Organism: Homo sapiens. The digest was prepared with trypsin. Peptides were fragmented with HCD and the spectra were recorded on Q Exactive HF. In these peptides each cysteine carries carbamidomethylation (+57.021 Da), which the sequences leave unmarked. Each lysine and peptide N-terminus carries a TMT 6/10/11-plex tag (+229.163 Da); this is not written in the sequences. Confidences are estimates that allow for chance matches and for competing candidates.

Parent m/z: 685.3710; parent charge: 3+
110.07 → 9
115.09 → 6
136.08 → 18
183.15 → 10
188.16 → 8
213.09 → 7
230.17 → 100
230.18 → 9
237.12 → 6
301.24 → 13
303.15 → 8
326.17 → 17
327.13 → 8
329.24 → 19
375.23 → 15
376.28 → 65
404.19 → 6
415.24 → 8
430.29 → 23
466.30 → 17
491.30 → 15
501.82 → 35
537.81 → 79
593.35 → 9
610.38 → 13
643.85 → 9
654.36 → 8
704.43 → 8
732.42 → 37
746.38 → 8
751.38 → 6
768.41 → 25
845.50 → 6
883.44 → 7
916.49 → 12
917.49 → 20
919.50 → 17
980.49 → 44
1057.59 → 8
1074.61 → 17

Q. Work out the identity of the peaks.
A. 136.08 is immonium Y | 213.09 is internal DP | 230.17 is intact tag | 301.24 is a1 | 326.17 is internal PLD | 327.13 is internal PDN | 329.24 is b1 | 375.23 is b4++ | 376.28 is y1 | 415.24 is b5-NH3++ | 430.29 is b2 | 491.30 is y2 | 537.81 is b7++ | 593.35 is b3 | 643.85 is b9++ | 654.36 is y3 | 732.42 is b4-NH3 | 751.38 is y4-NH3 | 768.41 is y4 | 883.44 is y5 | 980.49 is y6 | 1057.59 is b7-NH3 | 1074.61 is b7

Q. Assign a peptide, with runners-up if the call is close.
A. VTYRPLDPDNYDK
Est. probability: 99%

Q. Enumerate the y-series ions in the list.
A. y1, y2, y3, y4, y5 and y6.